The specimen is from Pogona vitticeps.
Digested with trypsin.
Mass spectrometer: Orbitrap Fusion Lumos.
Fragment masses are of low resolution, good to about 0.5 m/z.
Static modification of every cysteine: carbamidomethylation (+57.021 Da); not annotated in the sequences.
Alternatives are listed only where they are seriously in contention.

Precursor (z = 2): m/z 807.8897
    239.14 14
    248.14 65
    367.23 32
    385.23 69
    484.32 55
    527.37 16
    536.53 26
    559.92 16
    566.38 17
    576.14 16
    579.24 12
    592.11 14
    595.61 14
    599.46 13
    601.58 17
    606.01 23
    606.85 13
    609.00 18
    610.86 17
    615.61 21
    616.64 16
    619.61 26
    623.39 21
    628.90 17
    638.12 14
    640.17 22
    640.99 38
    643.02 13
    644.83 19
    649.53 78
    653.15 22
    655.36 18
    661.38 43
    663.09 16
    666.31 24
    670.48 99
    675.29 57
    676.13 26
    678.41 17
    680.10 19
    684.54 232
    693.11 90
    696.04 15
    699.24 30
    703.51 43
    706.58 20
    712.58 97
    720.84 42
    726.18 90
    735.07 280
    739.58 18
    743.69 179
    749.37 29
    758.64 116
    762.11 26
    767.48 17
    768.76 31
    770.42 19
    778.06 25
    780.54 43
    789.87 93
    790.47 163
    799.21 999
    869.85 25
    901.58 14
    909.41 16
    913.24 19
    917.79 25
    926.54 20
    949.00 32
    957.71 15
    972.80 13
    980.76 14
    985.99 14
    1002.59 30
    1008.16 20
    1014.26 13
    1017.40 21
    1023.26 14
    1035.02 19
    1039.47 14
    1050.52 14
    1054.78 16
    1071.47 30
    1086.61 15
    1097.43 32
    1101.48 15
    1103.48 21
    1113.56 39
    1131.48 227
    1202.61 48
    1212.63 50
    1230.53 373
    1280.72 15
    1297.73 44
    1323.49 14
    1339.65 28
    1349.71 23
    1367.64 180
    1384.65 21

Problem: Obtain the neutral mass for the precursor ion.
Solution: It is 1613.765 Da, since (m/z − 1.00728) × 2 gives that value.

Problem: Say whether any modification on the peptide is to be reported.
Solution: No, none.

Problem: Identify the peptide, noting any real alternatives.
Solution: ETSPEQRSSEVHTK
Confidence in the match: 0.99

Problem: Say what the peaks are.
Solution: 248.14 y2 +TK; 385.23 y3 +H; 484.32 y4 +V; 1071.47 y9; 1297.73 y11 +PE; 649.53 y11++; 1384.65 y12 +S; 693.11 y12++; 743.69 y13++ +T; 1002.59 b9; 1131.48 b10 +E; 1230.53 b11 +V; 1367.64 b12 +H; 367.23 y3-H2O; 1113.56 b10-H2O; 1212.63 b11-H2O; 1349.71 b12-H2O; 1103.48 a10; 1202.61 a11; 1339.65 a12; 799.21 prec-H2O++

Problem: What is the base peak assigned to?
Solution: That's prec-H2O++ at m/z 799.21, in other words the whole peptide after loss of water.

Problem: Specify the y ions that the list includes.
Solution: y2, y3, y4, y9, y11, y12 and y13.

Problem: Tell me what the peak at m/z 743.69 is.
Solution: m/z: 743.69 | Ion: y13++ | Description: the last 13 residues (TSPEQRSSEVHTK), charge 2+